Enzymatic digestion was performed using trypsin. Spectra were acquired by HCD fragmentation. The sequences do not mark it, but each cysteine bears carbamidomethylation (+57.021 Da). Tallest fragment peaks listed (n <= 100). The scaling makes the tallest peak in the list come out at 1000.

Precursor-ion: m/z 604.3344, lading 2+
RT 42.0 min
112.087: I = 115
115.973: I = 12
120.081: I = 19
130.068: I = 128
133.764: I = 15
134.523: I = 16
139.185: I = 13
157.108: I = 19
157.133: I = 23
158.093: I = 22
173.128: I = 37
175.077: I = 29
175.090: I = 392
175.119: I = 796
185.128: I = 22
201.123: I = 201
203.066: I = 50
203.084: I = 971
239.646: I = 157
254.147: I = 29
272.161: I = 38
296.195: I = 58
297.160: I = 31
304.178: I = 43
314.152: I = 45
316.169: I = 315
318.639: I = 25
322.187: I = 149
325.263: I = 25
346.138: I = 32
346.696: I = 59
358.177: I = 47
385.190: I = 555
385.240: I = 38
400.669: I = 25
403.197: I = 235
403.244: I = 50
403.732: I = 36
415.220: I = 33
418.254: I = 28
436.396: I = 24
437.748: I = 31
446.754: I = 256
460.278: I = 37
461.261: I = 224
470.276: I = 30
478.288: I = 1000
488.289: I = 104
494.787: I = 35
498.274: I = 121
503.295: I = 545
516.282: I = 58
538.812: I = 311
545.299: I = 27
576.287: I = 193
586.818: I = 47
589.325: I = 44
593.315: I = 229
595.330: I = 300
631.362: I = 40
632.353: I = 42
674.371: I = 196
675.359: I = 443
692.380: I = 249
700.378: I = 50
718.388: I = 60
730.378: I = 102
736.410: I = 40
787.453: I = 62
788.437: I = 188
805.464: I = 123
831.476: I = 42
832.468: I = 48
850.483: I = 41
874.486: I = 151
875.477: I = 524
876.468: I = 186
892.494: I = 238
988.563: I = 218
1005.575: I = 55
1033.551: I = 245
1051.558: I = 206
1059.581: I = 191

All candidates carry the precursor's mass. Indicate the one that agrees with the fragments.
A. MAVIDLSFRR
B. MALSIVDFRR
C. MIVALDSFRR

The answer is B, MALSIVDFRR.

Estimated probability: 99%
Annotated peaks: y_3 478.29; b_2 203.08; y_1 175.12; b_4-H2O 385.19; y_8²⁺ 503.30; y_7-NH3 875.48; y_5-NH3 675.36; a_2 175.09; b_3 316.17; y_9²⁺ 538.81; precursor-H2O²⁺ 595.33; y_7²⁺ 446.75; y_5 692.38; b_9 1033.55; y_7 892.49; b_4 403.20; y_4 593.32; y_3-NH3 461.26; y_8-NH3 988.56; internal LS 201.12; y_5-H2O 674.37; y_4-NH3 576.29; y_9-NH3 1059.58; y_6-NH3 788.44; y_7-H2O 874.49; y_6 805.46; b_5-H2O 498.27; R-NH3 immonium 112.09; a_5 488.29; b_7 730.38; y_6-H2O 787.45; y_5²⁺ 346.70; b_5 516.28; y_8 1005.58; y_6²⁺ 403.24; internal FR 304.18; internal ALS 272.16; y_3-H2O 460.28; internal LS-CO 173.13; y_8-NH3²⁺ 494.79; internal SIVD 415.22; y_7-H2O²⁺ 437.75; internal ALS-H2O 254.15; internal AL-CO 157.13; y_1-NH3 158.09; internal AL 185.13; F immonium 120.08; y_1-H2O 157.11